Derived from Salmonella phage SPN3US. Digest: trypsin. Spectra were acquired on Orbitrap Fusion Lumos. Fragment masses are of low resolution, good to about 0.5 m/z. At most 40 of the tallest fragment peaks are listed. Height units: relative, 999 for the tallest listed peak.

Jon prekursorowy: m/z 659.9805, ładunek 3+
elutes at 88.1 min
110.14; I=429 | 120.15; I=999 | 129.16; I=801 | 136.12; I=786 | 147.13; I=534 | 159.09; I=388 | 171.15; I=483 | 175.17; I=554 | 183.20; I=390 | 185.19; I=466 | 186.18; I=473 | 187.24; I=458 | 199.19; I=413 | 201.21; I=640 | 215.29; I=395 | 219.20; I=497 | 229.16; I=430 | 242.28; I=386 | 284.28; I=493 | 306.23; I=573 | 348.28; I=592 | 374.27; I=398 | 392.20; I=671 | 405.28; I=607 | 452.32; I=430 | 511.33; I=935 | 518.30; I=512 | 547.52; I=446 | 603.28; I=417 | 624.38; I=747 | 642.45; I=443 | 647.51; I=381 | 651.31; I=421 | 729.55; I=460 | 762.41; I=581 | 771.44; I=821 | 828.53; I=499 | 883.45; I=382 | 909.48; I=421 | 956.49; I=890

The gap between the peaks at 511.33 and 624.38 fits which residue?
The interval measures 113.05 and matches leucine or isoleucine (L/I), residue mass 113.08.

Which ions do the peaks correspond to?
mz,ion
147.13,y1
348.28,y3
511.33,y4
624.38,y5
771.44,y6
956.49,y8
159.09,b2
306.23,b3
405.28,b4
518.30,b5
762.41,b7
909.48,b8
129.16,y1-H2O
120.15,imm(F)
136.12,imm(Y)

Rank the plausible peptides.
{"SAM(+15.99)VLEDM(+15.99)IGQFLYNSK": 0.99}

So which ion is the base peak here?
m/z 120.15 is labelled imm(F), which refers to the immonium ion of phenylalanine.

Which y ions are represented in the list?
y1, y3, y4, y5, y6 and y8.